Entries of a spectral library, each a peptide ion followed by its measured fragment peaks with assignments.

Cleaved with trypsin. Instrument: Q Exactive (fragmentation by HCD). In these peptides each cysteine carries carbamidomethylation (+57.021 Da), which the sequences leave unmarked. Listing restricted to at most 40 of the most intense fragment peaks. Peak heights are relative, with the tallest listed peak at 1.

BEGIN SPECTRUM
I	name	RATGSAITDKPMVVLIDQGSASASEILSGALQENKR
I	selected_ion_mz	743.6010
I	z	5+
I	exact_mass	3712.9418
#m/z;Rel. Int.;annotation
342.202;0.09;int LID
544.284;0.15;b6
615.318;0.10;b12++
643.331;0.12;
652.019;0.14;b19+++
657.368;0.46;b7
664.854;0.48;b13++
672.343;0.08;
676.338;0.08;
679.375;0.09;y12++
700.394;0.14;
714.388;0.99;b14++
721.393;0.11;
722.891;0.26;y13++
756.932;0.19;
758.414;0.40;b8
770.929;0.97;b15++
801.926;0.49;y15++
827.473;0.23;b16++
837.444;0.39;y16++
848.136;0.20;
873.443;0.28;b9
880.961;0.40;y17++
884.492;0.12;
884.984;0.25;b17++
900.472;0.15;y18-H2O++
909.472;1.00;y18++
915.502;0.15;y8
964.498;0.08;y19-H2O++
964.990;0.26;y19-NH3++
973.500;0.27;y19++
1001.538;0.12;b10
1002.534;0.33;y9
1013.502;0.11;
1022.012;0.13;y20-H2O++
1022.507;0.20;y20-NH3++
1031.015;0.55;y20++
1087.558;0.12;y21++
1115.618;0.24;y10
1228.703;0.09;y11
END SPECTRUM
Assignment confidence: very likely, 90%